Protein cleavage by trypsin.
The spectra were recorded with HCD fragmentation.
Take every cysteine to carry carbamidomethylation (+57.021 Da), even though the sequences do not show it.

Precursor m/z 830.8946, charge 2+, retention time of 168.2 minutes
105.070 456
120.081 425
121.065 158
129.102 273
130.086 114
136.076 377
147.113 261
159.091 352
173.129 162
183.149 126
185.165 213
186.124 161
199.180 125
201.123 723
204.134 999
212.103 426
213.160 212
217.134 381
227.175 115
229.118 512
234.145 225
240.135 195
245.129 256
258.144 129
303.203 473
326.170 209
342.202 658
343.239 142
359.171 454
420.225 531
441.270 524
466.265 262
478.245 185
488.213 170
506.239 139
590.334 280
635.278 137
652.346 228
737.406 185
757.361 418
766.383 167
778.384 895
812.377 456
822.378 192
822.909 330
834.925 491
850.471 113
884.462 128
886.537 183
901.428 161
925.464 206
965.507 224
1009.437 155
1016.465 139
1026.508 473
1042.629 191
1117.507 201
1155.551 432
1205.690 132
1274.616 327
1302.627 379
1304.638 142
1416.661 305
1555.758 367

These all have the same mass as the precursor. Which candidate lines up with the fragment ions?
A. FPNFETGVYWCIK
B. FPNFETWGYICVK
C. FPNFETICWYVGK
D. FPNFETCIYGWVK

Answer: C
Ion matches (b and y): 12 for A, 11 for B, 17 for C and 13 for D.

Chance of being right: 99%
Interpreted peaks: y2 (204.134) | y3 (303.203) | y8 (1026.508) | y6 (812.377) | b3 (359.171) | y9 (1155.551) | int. PN (212.103) | immonium F (120.081) | y12^2 (757.361) | a2 (217.134) | y10 (1302.627) | immonium Y (136.076) | immonium W (159.091) | y11 (1416.661) | y1-18 (129.102) | y4 (466.265) | y1 (147.113) | b2 (245.129) | y5 (652.346) | y7 (925.464) | precursor-17^2 (822.378) | a4 (478.245) | int. PNFE (488.213) | y2-18 (186.124) | b8 (1009.437) | b4 (506.239) | b5 (635.278) | y1-17 (130.086)